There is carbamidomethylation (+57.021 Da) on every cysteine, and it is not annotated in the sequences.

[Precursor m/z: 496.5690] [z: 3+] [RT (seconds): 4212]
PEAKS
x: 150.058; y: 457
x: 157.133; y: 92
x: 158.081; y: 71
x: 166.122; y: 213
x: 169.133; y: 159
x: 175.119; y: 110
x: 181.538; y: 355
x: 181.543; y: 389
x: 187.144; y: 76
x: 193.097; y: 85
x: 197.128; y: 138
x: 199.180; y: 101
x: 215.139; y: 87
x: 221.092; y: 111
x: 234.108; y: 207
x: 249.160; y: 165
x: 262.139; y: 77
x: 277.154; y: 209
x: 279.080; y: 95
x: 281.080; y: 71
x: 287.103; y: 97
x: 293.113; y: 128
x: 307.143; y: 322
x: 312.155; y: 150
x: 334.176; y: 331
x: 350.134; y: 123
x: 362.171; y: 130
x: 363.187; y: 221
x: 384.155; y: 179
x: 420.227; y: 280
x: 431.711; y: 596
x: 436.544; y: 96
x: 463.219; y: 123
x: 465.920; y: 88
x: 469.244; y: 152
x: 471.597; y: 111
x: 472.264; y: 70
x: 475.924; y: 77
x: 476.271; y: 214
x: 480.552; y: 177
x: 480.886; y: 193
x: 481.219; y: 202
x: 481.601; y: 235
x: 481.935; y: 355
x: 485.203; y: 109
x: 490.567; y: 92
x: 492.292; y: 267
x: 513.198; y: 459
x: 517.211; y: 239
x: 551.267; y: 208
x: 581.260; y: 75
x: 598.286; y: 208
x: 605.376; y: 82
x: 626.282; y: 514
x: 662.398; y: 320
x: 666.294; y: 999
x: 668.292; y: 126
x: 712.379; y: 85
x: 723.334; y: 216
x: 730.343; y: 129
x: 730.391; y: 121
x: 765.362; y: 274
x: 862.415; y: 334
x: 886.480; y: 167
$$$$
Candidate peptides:
#1 YGYEIPVDMLCK: very strong, 99%
Modified residues: only the fixed ones
Calculated mass: 1486.6836 Da
Neutral mass: 1486.685 Da
Identified fragments:
307.143	y2
420.227	y3
551.267	y4
666.294	y5
765.362	y6
862.415	y7
431.711	y7^2
221.092	b2
384.155	b3
513.198	b4
626.282	b5
723.334	b6
193.097	a2
485.203	a4
598.286	a5
490.567	precursor-18^3
312.155	int PVD
350.134	int GYE
463.219	int GYEI

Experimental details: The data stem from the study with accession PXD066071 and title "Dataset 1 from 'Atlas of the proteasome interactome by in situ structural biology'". The sample was taken from Homo sapiens. Sample conditions: treatment: in situ SDA crosslinking with UV; fraction: SEC fraction 9. Enzymatic digestion was performed using trypsin. Run on Orbitrap Eclipse.